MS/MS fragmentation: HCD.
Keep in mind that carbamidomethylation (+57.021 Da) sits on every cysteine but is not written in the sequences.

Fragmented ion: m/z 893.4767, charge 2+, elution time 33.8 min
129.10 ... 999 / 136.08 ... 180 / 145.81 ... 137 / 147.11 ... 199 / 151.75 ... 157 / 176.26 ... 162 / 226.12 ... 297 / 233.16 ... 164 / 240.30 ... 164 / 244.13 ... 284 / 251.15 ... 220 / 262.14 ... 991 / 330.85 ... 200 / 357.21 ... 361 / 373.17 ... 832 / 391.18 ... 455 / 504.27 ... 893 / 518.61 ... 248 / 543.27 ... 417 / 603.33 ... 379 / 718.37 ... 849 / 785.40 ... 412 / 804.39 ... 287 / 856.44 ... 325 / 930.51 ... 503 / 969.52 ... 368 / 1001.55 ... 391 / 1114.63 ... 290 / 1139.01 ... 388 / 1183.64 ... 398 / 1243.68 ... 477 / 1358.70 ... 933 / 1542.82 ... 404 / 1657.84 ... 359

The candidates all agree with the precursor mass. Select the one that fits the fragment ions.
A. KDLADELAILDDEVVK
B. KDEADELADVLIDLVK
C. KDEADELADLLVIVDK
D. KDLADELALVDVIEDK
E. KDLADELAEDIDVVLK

D. Counting the matched b and y ions gives 14 for A, 5 for B, 6 for C, 20 for D and 13 for E.

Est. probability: 99%
Ions assigned: 129.10 y1-H2O | 147.11 y1 | 226.12 b2-H2O | 244.13 b2 | 262.14 y2 | 357.21 b3 | 373.17 y3-H2O | 391.18 y3 | 504.27 y4 | 543.27 b5 | 603.33 y5 | 718.37 y6 | 785.40 b7 | 856.44 b8 | 930.51 y8 | 969.52 b9 | 1001.55 y9 | 1114.63 y10 | 1183.64 b11 | 1243.68 y11 | 1358.70 y12 | 1542.82 y14 | 1657.84 y15